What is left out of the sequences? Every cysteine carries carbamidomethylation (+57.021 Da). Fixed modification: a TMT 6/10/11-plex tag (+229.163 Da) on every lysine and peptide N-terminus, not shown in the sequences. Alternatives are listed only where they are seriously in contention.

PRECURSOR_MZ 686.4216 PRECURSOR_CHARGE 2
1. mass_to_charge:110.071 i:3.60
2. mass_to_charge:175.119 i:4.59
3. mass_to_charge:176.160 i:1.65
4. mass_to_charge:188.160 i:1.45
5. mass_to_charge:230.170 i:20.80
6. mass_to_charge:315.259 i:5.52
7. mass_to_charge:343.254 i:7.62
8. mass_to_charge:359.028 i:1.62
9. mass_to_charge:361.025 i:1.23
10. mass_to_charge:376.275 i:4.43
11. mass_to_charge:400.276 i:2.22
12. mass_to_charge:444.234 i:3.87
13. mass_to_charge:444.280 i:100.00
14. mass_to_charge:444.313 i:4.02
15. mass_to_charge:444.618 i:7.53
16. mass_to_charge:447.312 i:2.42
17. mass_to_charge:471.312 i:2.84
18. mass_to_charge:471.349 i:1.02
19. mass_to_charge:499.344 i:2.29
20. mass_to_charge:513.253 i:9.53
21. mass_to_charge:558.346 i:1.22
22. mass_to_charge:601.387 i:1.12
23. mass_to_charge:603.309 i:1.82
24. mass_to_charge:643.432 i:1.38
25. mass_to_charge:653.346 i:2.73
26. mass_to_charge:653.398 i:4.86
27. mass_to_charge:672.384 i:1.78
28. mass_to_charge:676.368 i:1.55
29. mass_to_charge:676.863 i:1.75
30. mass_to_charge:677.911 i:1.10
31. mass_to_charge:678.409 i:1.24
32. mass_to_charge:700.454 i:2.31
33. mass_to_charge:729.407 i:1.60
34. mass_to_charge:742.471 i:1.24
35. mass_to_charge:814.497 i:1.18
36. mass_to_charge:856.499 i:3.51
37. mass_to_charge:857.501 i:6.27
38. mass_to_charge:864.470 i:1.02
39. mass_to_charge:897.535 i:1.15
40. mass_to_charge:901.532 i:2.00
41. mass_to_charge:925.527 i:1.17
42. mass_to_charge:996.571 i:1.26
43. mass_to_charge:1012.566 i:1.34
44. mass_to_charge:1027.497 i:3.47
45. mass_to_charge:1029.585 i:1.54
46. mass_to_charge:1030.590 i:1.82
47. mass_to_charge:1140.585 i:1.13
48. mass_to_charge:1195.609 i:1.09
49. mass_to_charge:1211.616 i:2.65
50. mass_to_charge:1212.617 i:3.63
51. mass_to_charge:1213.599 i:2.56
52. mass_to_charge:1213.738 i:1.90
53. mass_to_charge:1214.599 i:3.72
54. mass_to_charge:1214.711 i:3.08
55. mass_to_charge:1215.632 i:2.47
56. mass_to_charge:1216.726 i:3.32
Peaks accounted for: 376.275: y1 +K; 447.312: y2 +A; 643.432: y4 +PV; 700.454: y5 +G; 814.497: y6 +N; 901.532: y7 +S; 1029.585: y8 +Q; 343.254: b1 +L; 471.312: b2 +Q; 558.346: b3 +S; 672.384: b4 +N; 729.407: b5 +G; 925.527: b7 +PV; 996.571: b8 +A; 1012.566: y8-NH3; 315.259: a1; 897.535: a7; 677.911: precursor-NH3²⁺; 230.170: whole tag; 678.409: precursor-NH3²⁺ M+1; 1030.590: y8 M+1
Suggested sequence: LQSNGPVAK, very high, 99%
Explained intensity: 25%
Protein's organism: Rattus norvegicus
Neutral mass: 1370.829 Da
Order not shown by the fragments: P6-V7

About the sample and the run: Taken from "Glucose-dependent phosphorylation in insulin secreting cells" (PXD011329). Sample organism: Rattus norvegicus. The study asks how glucose stimulation changes protein phosphorylation and kinase activity over time in insulin-secreting rat beta-cells. INS-1E cells were exposed to high glucose (16.7 mM) or kept at low glucose (2.5 mM) for 5, 30 and 60 min. Samples were TMT10plex-multiplexed, so each run holds several conditions, and both phospho-enriched and non-enriched fractions were analysed. Sample details: strain: INS-1E; material: cell lysate; medium: Krebs-Ringer bicarbonate HEPES buffer; multiplexed conditions: high glucose 16.7 mM and low glucose 2.5 mM at 5, 30 and 60 min. Peptides were generated by digestion with trypsin. Mass spectrometer: LTQ Orbitrap Elite.